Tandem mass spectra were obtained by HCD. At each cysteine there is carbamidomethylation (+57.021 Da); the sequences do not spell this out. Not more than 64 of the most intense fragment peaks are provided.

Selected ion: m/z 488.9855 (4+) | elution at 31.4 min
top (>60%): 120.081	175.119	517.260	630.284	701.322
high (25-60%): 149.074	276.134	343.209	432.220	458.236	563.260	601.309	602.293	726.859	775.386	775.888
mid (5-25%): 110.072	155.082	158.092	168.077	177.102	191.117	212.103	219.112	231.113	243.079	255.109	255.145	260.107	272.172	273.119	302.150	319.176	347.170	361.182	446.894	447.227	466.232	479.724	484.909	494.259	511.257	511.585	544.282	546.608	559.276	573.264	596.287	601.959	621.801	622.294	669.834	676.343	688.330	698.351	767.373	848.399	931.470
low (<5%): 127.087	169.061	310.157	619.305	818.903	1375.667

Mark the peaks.
mz,ion
630.284,b13-H2O++
517.260,y15+++
175.119,y1
726.859,y14++
432.220,y4
775.888,y15++ iso1
775.386,y15++
601.309,y11++
563.260,y5
698.351,y13++
931.470,y9
260.107,b2
243.079,b2-NH3
361.182,y3
484.909,y14+++
669.834,y12++
155.082,int(PG)
110.072,imm H
212.103,int(PGG)
273.119,y2-NH3
447.227,y12+++ iso1
446.894,y12+++
158.092,y1-NH3
676.343,y6
466.232,y9++
544.282,y10++
619.305,int(PGGHNR)
127.087,int(PG-CO)
818.903,y16++

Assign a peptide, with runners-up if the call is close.
MQGSPGGHNRPGTLMAADR
Confidence: 0.99

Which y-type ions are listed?
y1, y3, y4, y5, y6, y9, y10, y11, y12, y13, y14, y15 and y16.

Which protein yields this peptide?
G protein pathway suppressor 2 (GPS2, Q13227), residues 131 to 149.

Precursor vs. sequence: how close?
That is an error of +1.2 ppm, since the calculated m/z is 488.9849.